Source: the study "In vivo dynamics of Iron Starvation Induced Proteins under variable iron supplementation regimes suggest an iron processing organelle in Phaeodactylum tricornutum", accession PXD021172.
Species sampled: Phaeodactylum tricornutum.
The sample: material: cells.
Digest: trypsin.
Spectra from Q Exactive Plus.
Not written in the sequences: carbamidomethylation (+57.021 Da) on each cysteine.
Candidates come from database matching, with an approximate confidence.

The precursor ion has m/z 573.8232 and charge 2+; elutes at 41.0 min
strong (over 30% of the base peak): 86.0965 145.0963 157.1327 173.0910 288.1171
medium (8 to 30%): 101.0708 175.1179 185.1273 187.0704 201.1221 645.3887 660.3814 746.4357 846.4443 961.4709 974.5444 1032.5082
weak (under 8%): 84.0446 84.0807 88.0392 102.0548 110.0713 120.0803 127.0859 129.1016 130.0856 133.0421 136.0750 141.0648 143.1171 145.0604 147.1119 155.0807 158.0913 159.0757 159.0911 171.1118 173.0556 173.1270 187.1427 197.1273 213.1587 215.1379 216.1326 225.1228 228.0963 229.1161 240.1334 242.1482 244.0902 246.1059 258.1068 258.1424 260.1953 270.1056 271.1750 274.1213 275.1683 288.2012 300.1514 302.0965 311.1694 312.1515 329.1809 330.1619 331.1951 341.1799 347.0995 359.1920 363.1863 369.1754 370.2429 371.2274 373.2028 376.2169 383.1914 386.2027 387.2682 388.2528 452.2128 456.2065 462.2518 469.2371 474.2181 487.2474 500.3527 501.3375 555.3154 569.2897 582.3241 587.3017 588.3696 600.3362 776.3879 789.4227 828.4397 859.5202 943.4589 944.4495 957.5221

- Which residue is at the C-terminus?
  Lysine, symbol K.

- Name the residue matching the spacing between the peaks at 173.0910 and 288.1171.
  The difference is 115.0261, which corresponds to aspartate (D), residue mass 115.0269.

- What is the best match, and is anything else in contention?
  TADITGSLQLK 99%

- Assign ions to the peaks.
  Imm-Q-NH3 84.0446, Imm-K-NH3 84.0807, Imm-L/I 86.0965, Imm-D 88.0392, Imm-Q 101.0708, y1-H2O 129.1016, y1-NH3 130.0856, TG-H2O internal 141.0648, GS internal 145.0604, a2 145.0963, y1 147.1119, b2-H2O 155.0807, TG internal 159.0757, b2 173.0910, SL-CO internal 173.1270, AD internal 187.0704, IT-CO internal 187.1427, IT-H2O internal 197.1273, SL internal 201.1221, IT internal 215.1379, TGS-H2O internal 228.0963, DI internal 229.1161, GSL-H2O internal 240.1334, LQ internal 242.1482, TGS internal 246.1059, GSL internal 258.1424, y2 260.1953, b3-H2O 270.1056, b3 288.1171, ADI internal 300.1514, SLQ-H2O internal 311.1694, DIT-H2O internal 312.1515, SLQ internal 329.1809, DIT internal 330.1619, ITGS internal 359.1920, y3-H2O 370.2429, y3-NH3 371.2274, b4-H2O 383.1914, GSLQ internal 386.2027, y3 388.2528, y4 501.3375, y5 588.3696, y6 645.3887, y7 746.4357, y8 859.5202, y9-NH3 957.5221, y9 974.5444

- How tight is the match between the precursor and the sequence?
  A theoretical m/z of 573.8219 puts the error at +2.3 ppm.

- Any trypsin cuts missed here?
  Count: 0.